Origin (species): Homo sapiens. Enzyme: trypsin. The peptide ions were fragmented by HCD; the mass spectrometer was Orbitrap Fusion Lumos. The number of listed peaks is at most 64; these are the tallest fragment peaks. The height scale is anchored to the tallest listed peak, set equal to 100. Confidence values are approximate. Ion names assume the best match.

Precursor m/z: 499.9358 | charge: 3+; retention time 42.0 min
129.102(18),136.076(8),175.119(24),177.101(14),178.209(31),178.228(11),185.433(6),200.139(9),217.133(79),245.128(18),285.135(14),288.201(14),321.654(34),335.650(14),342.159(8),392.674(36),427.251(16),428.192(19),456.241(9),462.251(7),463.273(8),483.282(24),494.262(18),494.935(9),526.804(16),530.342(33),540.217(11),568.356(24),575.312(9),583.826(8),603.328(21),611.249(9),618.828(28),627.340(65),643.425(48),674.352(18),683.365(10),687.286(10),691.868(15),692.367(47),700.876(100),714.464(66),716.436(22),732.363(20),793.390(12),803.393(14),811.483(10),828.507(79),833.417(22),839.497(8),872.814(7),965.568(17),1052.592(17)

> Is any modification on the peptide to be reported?
Yes, the peptide carries a diglycine remnant of ubiquitin on K10.

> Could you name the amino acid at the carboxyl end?
R = arginine.

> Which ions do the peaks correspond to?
{"y1": 175.119, "y2": 288.201, "y3": 530.342, "y4": 643.425, "y5": 714.464, "y6": 828.507, "y7": 965.568, "y7++": 483.282, "y8": 1052.592, "y8++": 526.804, "y9++": 583.826, "y10++": 627.340, "y11++": 700.876, "b2": 245.128, "b6++": 335.650, "b7++": 392.674, "b8++": 428.192, "y6-NH3": 811.483, "y9-NH3++": 575.312, "y10-NH3++": 618.828, "y11-H2O++": 691.868, "y11-NH3++": 692.367, "a2": 217.133, "p-NH3+++": 494.262}

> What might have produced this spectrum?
{"PFSNSHNALK[GG]LR": "very strong, 99%"}

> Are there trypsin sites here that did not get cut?
Zero.